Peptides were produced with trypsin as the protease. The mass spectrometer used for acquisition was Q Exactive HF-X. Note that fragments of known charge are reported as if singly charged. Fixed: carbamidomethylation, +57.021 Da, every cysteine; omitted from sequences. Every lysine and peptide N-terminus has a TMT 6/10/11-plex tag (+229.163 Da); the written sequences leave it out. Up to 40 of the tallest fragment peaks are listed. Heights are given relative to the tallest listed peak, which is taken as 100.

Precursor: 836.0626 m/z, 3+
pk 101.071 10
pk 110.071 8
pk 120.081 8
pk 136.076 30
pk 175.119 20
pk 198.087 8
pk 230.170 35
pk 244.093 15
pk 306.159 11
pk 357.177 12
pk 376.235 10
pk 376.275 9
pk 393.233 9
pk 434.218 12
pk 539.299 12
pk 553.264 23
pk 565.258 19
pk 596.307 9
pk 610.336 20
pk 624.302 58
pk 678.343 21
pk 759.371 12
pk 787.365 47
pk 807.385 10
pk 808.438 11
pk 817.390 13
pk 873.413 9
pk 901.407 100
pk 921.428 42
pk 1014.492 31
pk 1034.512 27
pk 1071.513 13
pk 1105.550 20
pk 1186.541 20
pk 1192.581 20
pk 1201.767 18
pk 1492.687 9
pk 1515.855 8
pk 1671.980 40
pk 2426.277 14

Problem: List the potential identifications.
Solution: {"YCAYNIGDQSAINELMQMR": 0.99}

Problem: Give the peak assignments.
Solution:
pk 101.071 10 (imm. Q)
pk 110.071 8 (?)
pk 120.081 8 (?)
pk 136.076 30 (imm. Y)
pk 175.119 20 (y1)
pk 198.087 8 (?)
pk 230.170 35 (tag ion)
pk 244.093 15 (internal DQ)
pk 306.159 11 (y2)
pk 357.177 12 (internal INE)
pk 376.235 10 (?)
pk 376.275 9 (?)
pk 393.233 9 (b1)
pk 434.218 12 (y3)
pk 539.299 12 (?)
pk 553.264 23 (b2)
pk 565.258 19 (y4)
pk 596.307 9 (a3)
pk 610.336 20 (?)
pk 624.302 58 (b3)
pk 678.343 21 (y5)
pk 759.371 12 (a4)
pk 787.365 47 (b4)
pk 807.385 10 (y6)
pk 808.438 11 (?)
pk 817.390 13 (?)
pk 873.413 9 (a5)
pk 901.407 100 (b5)
pk 921.428 42 (y7)
pk 1014.492 31 (b6)
pk 1034.512 27 (y8)
pk 1071.513 13 (b7)
pk 1105.550 20 (y9)
pk 1186.541 20 (b8)
pk 1192.581 20 (y10)
pk 1201.767 18 (?)
pk 1492.687 9 (y13)
pk 1515.855 8 (?)
pk 1671.980 40 (?)
pk 2426.277 14 (?)